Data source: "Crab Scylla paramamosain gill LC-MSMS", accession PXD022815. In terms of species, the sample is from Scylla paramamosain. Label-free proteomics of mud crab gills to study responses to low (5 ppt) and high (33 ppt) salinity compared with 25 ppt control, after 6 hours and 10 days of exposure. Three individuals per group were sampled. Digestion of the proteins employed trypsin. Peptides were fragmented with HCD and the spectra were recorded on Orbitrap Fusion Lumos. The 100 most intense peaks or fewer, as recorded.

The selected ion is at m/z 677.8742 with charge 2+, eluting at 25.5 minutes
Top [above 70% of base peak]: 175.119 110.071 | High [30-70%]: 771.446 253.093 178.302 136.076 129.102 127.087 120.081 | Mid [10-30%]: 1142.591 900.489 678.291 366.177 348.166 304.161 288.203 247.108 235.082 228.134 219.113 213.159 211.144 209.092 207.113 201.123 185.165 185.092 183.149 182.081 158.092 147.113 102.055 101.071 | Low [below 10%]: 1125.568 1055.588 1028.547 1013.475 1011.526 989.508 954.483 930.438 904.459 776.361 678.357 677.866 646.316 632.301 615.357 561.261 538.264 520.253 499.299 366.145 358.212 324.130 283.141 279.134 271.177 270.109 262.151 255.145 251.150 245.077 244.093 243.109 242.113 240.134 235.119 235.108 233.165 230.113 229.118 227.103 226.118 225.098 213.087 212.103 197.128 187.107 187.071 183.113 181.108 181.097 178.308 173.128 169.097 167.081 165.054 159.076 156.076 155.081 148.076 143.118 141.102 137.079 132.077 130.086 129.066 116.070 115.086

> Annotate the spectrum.
101.071: Q immonium
102.055: E immonium
158.092: y1-NH3
175.119: y1
185.165: a2
213.159: b2
271.177: y2-NH3
288.203: y2
615.357: y5
771.446: y7
900.489: y8
1011.526: y9-NH3
1028.547: y9
1125.568: y10-NH3
1142.591: y10

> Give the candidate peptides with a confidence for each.
VLNQEGVQQALR (confidence 99%)